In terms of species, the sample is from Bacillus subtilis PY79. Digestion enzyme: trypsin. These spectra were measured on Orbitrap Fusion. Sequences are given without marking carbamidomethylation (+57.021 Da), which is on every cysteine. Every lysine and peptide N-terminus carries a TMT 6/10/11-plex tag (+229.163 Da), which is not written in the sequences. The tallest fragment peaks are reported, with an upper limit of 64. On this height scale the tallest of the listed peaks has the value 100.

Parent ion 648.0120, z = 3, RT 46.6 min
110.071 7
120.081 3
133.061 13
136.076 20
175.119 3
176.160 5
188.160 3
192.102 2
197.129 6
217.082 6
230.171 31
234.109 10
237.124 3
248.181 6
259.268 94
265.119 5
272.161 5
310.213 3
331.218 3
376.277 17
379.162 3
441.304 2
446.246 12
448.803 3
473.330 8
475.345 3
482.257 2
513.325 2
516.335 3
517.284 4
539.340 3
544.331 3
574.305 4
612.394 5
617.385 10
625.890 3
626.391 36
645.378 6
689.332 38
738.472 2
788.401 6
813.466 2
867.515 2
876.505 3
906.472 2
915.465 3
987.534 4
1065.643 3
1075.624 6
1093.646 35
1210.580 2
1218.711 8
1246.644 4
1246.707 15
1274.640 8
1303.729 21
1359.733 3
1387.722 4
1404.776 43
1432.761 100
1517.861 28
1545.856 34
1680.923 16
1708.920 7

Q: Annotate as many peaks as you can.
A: [(133.061, "y1 +N"), (234.109, "y2 +T"), (331.218, "b1 +T"), (446.246, "b2 +D"), (517.284, "b3 +A"), (574.305, "b4 +G"), (689.332, "b5 +D"), (788.401, "b6 +V"), (1246.707, "b8 +TK"), (1303.729, "b9 +G"), (1432.761, "b10 +E"), (1545.856, "b11 +L"), (1708.920, "b12 +Y"), (217.082, "y2-17"), (379.162, "y3-18"), (1218.711, "a8"), (1404.776, "a10"), (1517.861, "a11"), (1680.923, "a12"), (516.335, "int TKG"), (544.331, "int KGE"), (645.378, "int TKGE"), (136.076, "Y immonium"), (230.171, "intact tag")]

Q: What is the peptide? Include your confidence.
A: TDAGDVTKGELYTN
Confidence: secure
Alternative assignments: nothing close

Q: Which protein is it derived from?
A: Foldase protein PrsA (prsA, P24327), residues 31 to 44.

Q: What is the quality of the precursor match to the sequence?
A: The m/z calculates to 648.0105, so the error is +2.3 ppm.